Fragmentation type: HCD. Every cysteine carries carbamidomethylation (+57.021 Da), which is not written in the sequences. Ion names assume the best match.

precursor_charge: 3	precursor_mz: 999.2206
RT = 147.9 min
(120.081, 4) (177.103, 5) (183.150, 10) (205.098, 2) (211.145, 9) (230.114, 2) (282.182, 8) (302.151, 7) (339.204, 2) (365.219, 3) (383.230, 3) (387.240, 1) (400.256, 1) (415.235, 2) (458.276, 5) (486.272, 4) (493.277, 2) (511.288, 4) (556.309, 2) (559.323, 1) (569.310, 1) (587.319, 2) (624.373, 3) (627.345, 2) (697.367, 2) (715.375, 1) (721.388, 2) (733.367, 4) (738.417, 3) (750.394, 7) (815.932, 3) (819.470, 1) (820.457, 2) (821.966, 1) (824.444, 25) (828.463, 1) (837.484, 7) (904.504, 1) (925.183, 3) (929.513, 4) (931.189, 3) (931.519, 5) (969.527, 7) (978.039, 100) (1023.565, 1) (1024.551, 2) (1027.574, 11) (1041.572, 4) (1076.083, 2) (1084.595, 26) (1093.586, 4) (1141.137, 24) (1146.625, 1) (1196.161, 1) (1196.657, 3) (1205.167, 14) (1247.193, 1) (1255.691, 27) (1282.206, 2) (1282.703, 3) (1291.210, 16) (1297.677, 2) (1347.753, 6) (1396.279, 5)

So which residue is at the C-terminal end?
Phenylalanine [F].

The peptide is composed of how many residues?
27 residues long.

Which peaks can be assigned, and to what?
750.394 = y6; 1093.586 = y9 +PFV; 1297.677 = y11 +GF; 824.444 = y14^2 +PPR; 929.513 = y16^2 +PL; 978.039 = y17^2 +P; 1027.574 = y18^2 +V; 1084.595 = y19^2 +N; 1141.137 = y20^2 +L; 1205.167 = y21^2 +Q; 1255.691 = y22^2 +T; 1291.210 = y23^2 +A; 1347.753 = y24^2 +L; 1396.279 = y25^2 +P; 931.189 = y25^3; 205.098 = b2 +GF; 302.151 = b3 +P; 415.235 = b4 +L; 486.272 = b5 +A; 587.319 = b6 +T; 715.375 = b7 +Q; 828.463 = b8 +L; 1041.572 = b10 +NV; 733.367 = y6-17; 815.932 = y14-17^2; 969.527 = y17-17^2; 1076.083 = y19-17^2; 1196.161 = y21-18^2; 1196.657 = y21-17^2; 1282.206 = y23-18^2; 1282.703 = y23-17^2; 569.310 = b6-18; 697.367 = b7-18; 1023.565 = b10-18; 1024.551 = b10-17; 177.103 = a2; 387.240 = a4; 458.276 = a5; 559.323 = a6; 183.150 = int PL-28; 211.145 = int PL; 230.114 = int TQ; 282.182 = int PLA; 383.230 = int PLAT; 511.288 = int PLATQ; 624.373 = int PLATQL; 120.081 = Imm-F; 931.519 = y25^3 iso1

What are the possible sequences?
GFPLATQLNVPPLPPRGFPFVPPSRFF
Probability: 99%